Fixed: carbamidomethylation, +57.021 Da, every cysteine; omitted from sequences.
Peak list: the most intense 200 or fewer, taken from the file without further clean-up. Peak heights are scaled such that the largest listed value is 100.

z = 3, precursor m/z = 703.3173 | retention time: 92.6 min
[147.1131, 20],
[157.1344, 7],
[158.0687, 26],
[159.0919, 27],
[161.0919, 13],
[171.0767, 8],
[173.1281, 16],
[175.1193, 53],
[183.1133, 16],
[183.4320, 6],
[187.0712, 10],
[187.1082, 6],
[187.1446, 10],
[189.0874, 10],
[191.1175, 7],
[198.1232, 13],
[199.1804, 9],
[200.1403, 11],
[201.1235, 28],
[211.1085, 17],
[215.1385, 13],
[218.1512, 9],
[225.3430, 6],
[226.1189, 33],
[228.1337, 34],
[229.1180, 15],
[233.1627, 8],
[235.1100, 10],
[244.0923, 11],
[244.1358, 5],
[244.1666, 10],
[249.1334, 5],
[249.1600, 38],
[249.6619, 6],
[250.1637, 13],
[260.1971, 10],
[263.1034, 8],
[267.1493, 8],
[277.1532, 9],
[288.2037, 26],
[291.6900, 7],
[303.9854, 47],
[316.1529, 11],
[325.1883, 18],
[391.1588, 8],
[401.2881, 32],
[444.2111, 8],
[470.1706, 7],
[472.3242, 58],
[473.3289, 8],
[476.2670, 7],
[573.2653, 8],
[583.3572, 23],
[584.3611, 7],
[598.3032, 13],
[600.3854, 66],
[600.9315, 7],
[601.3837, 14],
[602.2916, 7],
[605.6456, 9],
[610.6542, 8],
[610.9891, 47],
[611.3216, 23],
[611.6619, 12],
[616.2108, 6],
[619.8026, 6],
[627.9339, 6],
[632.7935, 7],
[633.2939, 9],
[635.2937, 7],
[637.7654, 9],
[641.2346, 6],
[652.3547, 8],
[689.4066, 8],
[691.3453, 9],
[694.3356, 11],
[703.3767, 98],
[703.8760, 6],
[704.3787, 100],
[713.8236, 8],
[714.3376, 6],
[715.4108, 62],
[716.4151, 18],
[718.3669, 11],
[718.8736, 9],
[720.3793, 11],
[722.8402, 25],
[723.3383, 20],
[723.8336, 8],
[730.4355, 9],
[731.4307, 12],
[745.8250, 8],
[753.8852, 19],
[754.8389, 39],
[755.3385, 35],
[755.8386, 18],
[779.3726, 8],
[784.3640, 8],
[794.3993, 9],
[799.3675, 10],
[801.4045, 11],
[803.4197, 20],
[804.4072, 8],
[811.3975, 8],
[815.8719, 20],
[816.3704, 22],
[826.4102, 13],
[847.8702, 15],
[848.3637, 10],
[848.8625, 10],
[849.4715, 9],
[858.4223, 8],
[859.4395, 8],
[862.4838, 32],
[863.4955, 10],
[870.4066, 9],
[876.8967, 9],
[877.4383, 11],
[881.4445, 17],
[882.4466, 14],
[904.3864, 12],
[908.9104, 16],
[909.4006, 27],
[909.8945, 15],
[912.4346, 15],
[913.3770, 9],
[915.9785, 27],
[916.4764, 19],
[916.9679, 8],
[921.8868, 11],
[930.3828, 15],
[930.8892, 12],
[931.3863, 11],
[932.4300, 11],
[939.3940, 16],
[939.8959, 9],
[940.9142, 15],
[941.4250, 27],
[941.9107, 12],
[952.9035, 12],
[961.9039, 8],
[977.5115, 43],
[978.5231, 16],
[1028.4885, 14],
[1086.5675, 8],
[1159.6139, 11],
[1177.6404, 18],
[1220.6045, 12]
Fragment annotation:
175.1193 y1 +R
288.2037 y2 +I
598.3032 y4 +M(ox)Y
826.4102 y6 +LD
632.7935 y9++ +HWD
754.8389 y11++ +PM(ox)
847.8702 y13++ +GE
940.9142 y14++ +W
228.1337 b2 +LN
877.4383 y7-CH4SO
722.8402 y11-CH4SO++
815.8719 y13-CH4SO++
908.9104 y14-CH4SO++
211.1085 b2-NH3
200.1403 a2
159.0919 Imm-W
633.2939 y9++ iso1
723.3383 y11-CH4SO++ iso1
723.8336 y11-CH4SO++ iso2
755.3385 y11++ iso1
755.8386 y11++ iso2
816.3704 y13-CH4SO++ iso1
Best hit: LNWGEPM(ox)HWDLDM(ox)YIR
Estimated confidence: 99%
Other possibilities: -
Modified residues: oxidation on M7 and oxidation on M13
Calculated mass: 2106.9292 Da
Organism: Bos taurus
Neutral mass: 2106.930 Da
Order not fixed by the main ion series: L1-N2, G4-E5, P6-M7, H8-D10, L11-D12, M13-Y14

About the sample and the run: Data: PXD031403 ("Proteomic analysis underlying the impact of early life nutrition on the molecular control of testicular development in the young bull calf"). Organism of origin: Bos taurus. Conditions of this sample: material: testes parenchyma. Cleaved with trypsin. Spectra were acquired by HCD fragmentation; the instrument was Q Exactive.